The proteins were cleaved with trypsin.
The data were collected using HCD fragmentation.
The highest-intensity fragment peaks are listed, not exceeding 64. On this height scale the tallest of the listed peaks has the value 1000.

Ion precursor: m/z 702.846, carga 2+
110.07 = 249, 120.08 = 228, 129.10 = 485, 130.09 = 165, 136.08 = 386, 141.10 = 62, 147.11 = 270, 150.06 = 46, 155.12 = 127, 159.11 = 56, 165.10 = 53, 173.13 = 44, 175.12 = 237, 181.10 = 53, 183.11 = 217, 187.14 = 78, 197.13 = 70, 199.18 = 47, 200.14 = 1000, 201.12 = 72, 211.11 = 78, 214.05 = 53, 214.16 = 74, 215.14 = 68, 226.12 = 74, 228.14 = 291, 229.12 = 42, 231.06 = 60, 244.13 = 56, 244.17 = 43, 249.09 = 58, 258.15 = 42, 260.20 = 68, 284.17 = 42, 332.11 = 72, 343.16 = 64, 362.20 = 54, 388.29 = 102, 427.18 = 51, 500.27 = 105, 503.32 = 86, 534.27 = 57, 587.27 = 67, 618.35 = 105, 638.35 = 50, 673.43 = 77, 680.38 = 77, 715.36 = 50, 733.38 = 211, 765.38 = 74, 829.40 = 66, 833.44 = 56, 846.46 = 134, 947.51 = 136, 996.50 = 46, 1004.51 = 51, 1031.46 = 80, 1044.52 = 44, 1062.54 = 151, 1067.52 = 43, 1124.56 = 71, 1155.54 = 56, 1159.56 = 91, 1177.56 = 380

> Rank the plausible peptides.
NLDDTIDDDKLK
Reliability: secure

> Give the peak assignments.
y1-H2O 129.10
y1-NH3 130.09
y1 147.11
TI-CO internal 187.14
TI-H2O internal 197.13
a2 200.14
b2-NH3 211.11
TI internal 215.14
b2 228.14
DD internal 231.06
DK internal 244.13
y2 260.20
DDT internal 332.11
b3 343.16
y3 388.29
y4 503.32
y5 618.35
y6-H2O 715.36
y6 733.38
y7 846.46
y8 947.51
y9-H2O 1044.52
y9 1062.54
y10-H2O 1159.56
y10 1177.56

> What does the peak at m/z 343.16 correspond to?
m/z 343.16 is assigned as b3, that is, the first 3 residues (NLD), charge 1+.

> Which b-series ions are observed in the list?
b2 and b3.